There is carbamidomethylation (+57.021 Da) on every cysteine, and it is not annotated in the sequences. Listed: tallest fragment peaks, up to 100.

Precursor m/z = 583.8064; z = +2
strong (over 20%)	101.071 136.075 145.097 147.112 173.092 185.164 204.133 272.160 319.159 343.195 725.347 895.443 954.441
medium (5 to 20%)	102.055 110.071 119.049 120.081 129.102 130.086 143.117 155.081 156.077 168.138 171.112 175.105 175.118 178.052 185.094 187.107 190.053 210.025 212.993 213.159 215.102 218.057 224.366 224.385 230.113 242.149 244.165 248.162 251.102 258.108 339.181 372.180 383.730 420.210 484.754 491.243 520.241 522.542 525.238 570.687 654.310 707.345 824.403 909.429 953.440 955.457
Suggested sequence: TAVAVAYATN[Deamidated]GK, probability 99%
PTMs: deamidation on N10; Calculated mass: 1165.5979 Da; Explained intensity: 58%; Cleavages seen: 10 of 11; Protein's organism: Dictyostelium discoideum; Neutral mass: 1165.598 Da; Residues whose order the peaks leave open: T1-A2
Explained peaks:
m/z 147.112: y1
m/z 204.133: y2
m/z 319.159: y3
m/z 420.210: y4
m/z 491.243: y5
m/z 654.310: y6
m/z 725.347: y7
m/z 824.403: y8
m/z 895.443: y9
m/z 173.092: b2
m/z 272.160: b3
m/z 343.195: b4
m/z 129.102: y1-H2O
m/z 130.086: y1-NH3
m/z 187.107: y2-NH3
m/z 707.345: y7-H2O
m/z 155.081: b2-H2O
m/z 145.097: a2
m/z 244.165: a3
m/z 143.117: int. AV-CO
m/z 171.112: int. AV
m/z 242.149: int. AVA
m/z 136.075: Imm-Y

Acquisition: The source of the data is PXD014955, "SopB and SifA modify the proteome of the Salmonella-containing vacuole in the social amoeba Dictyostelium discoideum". The study's record names Dictyostelium discoideum and Salmonella enterica subsp. enterica serovar Typhimurium str. 14028S. The sample: fraction: gel slice 1. Digestion: trypsin. Tandem mass spectra were obtained on Q Exactive by means of HCD fragmentation.